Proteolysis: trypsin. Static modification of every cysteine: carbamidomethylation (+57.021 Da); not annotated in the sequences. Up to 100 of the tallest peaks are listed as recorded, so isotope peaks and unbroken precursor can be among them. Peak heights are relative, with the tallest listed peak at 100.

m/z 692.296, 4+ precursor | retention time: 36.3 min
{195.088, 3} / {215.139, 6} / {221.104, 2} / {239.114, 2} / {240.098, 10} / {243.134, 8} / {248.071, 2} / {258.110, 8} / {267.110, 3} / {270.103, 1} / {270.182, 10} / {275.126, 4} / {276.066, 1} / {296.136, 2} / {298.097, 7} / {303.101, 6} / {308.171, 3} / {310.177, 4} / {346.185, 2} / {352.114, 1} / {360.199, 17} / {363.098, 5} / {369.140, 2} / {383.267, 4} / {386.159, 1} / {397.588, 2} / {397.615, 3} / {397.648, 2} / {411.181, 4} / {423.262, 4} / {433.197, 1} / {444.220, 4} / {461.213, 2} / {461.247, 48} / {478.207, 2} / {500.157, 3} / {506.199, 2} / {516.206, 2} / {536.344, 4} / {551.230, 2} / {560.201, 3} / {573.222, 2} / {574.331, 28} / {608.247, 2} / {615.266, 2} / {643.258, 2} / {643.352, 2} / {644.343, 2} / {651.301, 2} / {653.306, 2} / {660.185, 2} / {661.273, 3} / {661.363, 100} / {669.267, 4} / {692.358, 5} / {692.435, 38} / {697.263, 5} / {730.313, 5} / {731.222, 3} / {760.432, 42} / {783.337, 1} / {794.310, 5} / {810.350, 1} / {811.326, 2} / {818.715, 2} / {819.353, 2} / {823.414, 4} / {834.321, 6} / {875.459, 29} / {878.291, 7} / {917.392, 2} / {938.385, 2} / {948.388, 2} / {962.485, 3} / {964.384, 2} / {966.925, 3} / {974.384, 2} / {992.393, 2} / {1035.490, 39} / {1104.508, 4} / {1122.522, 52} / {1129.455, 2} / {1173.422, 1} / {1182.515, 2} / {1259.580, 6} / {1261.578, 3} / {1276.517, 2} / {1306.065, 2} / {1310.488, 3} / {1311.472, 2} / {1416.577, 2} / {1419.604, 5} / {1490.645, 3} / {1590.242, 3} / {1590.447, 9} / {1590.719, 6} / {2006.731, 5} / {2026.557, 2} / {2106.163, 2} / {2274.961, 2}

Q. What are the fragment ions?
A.
- y3, 360.20
- y4, 461.25
- y5, 574.33
- y6, 661.36
- y7, 760.43
- y8, 875.46
- y9, 1035.49
- y10, 1122.52
- y11, 1259.58
- y12, 1419.60
- y13, 1490.65
- y17^2, 966.93
- b2, 303.10
- b4, 560.20
- b5, 697.26
- b6, 834.32
- b8, 992.39
- b9, 1129.46
- b10, 1276.52
- b16, 2006.73
- y4-NH3, 444.22
- y6-H2O, 643.35
- y10-H2O, 1104.51
- y14-H2O^2, 810.35
- b8-H2O, 974.38
- a5, 669.27
- internal-GH, 195.09
- internal-LT, 215.14
- internal-HT-H2O, 221.10
- internal-HT, 239.11
- internal-EQ-H2O, 240.10
- internal-SC, 248.07
- internal-EQ, 258.11
- internal-EH, 267.11
- internal-CH-CO, 270.10
- internal-HH, 275.13
- internal-CD, 276.07
- internal-HTG, 296.14
- internal-CH, 298.10
- internal-SCD, 363.10
- internal-HHTG, 433.20
- internal-HSCD, 500.16
- internal-HFAC, 516.21

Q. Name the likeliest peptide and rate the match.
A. [Acetyl]-MEQEHHTGHFACHSCDVSLTGQR - 99%